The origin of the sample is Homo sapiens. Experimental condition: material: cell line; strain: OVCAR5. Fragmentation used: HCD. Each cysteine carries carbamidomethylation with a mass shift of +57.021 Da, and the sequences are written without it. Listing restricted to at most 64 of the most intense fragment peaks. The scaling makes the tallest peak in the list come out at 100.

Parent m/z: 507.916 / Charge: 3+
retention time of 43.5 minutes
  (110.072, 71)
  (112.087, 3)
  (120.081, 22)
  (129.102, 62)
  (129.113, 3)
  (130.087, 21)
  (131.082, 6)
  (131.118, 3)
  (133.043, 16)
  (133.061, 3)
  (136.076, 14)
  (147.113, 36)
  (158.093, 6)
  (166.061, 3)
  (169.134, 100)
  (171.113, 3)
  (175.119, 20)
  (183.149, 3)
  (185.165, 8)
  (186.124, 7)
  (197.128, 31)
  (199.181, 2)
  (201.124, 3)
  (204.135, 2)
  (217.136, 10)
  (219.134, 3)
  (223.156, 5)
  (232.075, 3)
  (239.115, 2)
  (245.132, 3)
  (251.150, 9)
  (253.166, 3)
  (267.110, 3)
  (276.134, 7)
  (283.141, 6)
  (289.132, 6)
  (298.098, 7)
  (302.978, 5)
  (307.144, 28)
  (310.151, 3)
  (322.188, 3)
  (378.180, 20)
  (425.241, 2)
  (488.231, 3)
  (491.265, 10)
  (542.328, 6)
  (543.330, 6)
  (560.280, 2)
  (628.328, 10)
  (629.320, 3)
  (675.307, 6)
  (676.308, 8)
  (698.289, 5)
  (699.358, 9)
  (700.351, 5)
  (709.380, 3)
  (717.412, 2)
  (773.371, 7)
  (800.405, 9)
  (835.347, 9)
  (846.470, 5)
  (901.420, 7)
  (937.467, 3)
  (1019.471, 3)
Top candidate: PVIDCHTAHIACK
Assignment confidence: 50%
Runners-up: PVLDCHTAHIACK [50%]
Measured neutral mass: 1520.726 Da
Assignments for the leading candidate: Imm-H = 110.072 | y1-H2O = 129.102 | y1-NH3 = 130.087 | Imm-C(cam) = 133.043 | y1 = 147.113 | a2 = 169.134 | b2 = 197.128 | internal HI-CO = 223.156 | internal AC = 232.075 | internal HT = 239.115 | internal HI = 251.150 | y2-H2O = 289.132 | internal CH = 298.098 | y2 = 307.144 | internal HTA = 310.151 | internal AHI = 322.188 | y3 = 378.180 | b4 = 425.241 | y4 = 491.265 | y5 = 628.328 | y6 = 699.358 | y7 = 800.405 | y8 = 937.467